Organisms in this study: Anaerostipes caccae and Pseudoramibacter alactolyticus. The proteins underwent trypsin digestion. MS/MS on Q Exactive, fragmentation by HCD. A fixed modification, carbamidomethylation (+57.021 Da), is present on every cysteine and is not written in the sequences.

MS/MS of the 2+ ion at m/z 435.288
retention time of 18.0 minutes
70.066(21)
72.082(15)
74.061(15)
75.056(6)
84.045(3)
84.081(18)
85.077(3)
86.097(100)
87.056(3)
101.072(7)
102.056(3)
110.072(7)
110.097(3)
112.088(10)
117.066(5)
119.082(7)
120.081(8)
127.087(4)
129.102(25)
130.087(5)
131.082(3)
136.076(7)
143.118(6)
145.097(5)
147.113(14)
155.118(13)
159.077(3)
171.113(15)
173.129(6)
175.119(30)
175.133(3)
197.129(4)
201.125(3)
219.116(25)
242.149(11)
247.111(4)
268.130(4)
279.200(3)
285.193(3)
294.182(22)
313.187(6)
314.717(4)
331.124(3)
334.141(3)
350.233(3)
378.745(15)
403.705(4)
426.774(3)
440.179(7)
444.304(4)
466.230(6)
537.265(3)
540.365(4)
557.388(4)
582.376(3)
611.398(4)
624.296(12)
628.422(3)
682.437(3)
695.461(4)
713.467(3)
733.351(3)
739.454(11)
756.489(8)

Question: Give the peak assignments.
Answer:
- 175.119: y1
- 444.304: y3
- 557.388: y4
- 279.200: y4++
- 628.422: y5
- 314.717: y5++
- 350.233: y6++
- 756.489: y7
- 378.745: y7++
- 171.113: b2
- 242.149: b3
- 313.187: b4
- 695.461: b7
- 540.365: y4-NH3
- 611.398: y5-NH3
- 682.437: y6-NH3
- 739.454: y7-NH3
- 143.118: a2
- 285.193: a4
- 426.774: prec-NH3++
- 86.097: immonium L/I
- 112.088: immonium R-NH3

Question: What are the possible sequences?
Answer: IGAAIIRR
How sure: very high
Looks chimeric with: M[+15.9949]VSAGDFK (2+), giving y1 147.113, b2 247.111, y2 294.182, b3 334.141, y4 466.230, y5 537.265, y6 624.296